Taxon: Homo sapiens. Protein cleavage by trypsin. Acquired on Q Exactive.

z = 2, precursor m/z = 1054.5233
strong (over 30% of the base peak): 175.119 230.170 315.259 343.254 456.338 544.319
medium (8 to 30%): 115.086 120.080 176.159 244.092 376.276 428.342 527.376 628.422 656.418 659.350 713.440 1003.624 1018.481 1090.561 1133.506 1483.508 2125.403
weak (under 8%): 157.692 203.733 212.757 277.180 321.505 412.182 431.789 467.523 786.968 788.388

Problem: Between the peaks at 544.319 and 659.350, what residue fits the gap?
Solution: Difference 115.031, in line with aspartate (D) (residue mass 115.027).

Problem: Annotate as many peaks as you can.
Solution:
tag ion: 230.170
b1: 343.254
y4: 544.319
b2: 456.338
a1: 315.259
y1: 175.119
y9: 1133.506
b3: 527.376
b4: 656.418
y8: 1018.481
imm(F): 120.080
b8: 1090.561
y5: 659.350
int DQ: 244.092
b5: 713.440
a2: 428.342
a4: 628.422
y6: 788.388

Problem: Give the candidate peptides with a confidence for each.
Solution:
- (tmt)-LLAEGFDDETEDQQLR	confident

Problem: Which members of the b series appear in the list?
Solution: b1, b2, b3, b4, b5 and b8.